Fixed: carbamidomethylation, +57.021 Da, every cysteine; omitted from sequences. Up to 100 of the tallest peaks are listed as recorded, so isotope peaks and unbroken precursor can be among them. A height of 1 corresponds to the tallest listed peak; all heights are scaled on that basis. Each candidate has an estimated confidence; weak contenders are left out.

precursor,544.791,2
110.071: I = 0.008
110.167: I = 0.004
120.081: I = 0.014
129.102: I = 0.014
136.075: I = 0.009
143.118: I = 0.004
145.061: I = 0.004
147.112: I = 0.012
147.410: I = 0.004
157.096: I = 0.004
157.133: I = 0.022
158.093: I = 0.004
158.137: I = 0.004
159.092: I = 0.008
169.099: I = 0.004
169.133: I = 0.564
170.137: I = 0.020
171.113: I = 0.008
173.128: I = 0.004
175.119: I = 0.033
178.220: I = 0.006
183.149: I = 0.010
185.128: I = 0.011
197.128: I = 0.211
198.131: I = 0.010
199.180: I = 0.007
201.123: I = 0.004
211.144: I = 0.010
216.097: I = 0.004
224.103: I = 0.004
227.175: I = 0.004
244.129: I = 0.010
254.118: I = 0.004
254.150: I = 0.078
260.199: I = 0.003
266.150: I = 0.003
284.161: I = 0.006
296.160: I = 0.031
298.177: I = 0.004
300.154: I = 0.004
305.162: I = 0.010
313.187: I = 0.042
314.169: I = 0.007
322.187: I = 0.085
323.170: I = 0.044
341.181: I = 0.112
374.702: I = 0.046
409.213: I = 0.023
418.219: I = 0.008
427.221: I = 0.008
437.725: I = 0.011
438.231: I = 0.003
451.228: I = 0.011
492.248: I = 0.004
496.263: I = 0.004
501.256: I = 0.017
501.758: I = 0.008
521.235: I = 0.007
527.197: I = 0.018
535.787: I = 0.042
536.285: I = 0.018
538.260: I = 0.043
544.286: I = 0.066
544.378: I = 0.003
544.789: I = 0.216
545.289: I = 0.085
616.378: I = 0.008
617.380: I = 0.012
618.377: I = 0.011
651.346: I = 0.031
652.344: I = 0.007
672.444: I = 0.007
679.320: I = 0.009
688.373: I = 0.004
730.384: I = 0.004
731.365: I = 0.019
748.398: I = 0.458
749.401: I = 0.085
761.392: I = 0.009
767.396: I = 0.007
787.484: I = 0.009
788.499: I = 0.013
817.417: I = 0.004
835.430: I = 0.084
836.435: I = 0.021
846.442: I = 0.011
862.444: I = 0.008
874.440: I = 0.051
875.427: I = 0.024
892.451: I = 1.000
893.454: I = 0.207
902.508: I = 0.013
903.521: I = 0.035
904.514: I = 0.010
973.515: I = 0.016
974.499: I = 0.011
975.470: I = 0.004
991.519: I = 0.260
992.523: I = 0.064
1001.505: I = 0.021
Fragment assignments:
mz,ion
175.119,y1
322.187,y2
451.228,y3
538.260,y4
651.346,y5
748.398,y6
374.702,y6 2+
835.430,y7
418.219,y7 2+
892.451,y8
991.519,y9
496.263,y9 2+
197.128,b2
254.150,b3
341.181,b4
767.396,b8
158.093,y1-NH3
305.162,y2-NH3
521.235,y4-NH3
730.384,y6-H2O
731.365,y6-NH3
817.417,y7-H2O
409.213,y7-H2O 2+
874.440,y8-H2O
875.427,y8-NH3
437.725,y8-H2O 2+
973.515,y9-H2O
974.499,y9-NH3
323.170,b4-H2O
169.133,a2
313.187,a4
535.787,precursor-H2O 2+
544.789,precursor 2+
129.102,VG-CO internal
145.061,GS internal
157.096,VG internal
173.128,LS-CO internal
183.149,PL-CO internal
201.123,LS internal
211.144,PL internal
244.129,VGS internal
298.177,SPL internal
427.221,PLSE internal
120.081,imm F
170.137,a2 isotope
198.131,b2 isotope
438.231,y8-H2O 2+ isotope
536.285,precursor-H2O 2+ isotope
545.289,precursor 2+ isotope
652.344,y5 isotope
749.401,y6 isotope
836.435,y7 isotope
893.454,y8 isotope
992.523,y9 isotope
Candidate: PVGSPLSEFR, probability 99%
Mods: none | Intensity explained: 90% | Specificity: one end was not made by the enzyme | Residues whose order the peaks leave open: none

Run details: Sample conditions: run type: standard; material: synthetic tryptic peptide pool. The instrument in this experiment was Orbitrap Fusion ETD; ions were fragmented by HCD. The peptides are synthetic standards.